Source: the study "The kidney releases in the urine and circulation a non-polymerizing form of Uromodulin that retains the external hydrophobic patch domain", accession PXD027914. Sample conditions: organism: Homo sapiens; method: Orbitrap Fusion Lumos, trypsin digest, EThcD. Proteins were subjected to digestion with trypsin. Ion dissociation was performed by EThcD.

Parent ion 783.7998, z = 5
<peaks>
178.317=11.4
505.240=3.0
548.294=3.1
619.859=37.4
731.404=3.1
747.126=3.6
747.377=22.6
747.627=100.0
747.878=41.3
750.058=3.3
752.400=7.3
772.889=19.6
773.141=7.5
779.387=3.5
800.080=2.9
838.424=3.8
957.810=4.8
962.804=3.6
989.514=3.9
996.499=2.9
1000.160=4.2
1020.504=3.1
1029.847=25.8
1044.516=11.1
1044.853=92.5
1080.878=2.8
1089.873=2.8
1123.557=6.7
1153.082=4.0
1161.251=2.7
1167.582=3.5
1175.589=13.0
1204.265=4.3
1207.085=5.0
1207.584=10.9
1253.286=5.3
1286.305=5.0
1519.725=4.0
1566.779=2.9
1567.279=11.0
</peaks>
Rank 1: YRGPGELQAGATWDDC[Carbamidomethyl]LPTPPLRPGYRPQTLEFR
ID confidence: 90%
Elemental formula: C175H264N50O51S
Theoretical neutral mass: 3913.9322 Da
Error: +7.8 ppm
Matched intensity: 12%
Residues the ladder does not order: Y1-G5, E6-Q8, G10-D14, D15-L22, R23-Q29
Ions assigned: 548.29 c5 | 752.40 z12(2+) | 989.51 c9 | 1000.16 z26(3+) | 1089.87 c29(3+) | 1123.56 c30(3+) | 1161.25 c31(3+) | 1204.27 c32(3+) | 1207.09 c22(2+) | 1207.58 c22(2+) isotope | 1253.29 c33(3+) | 1519.73 c14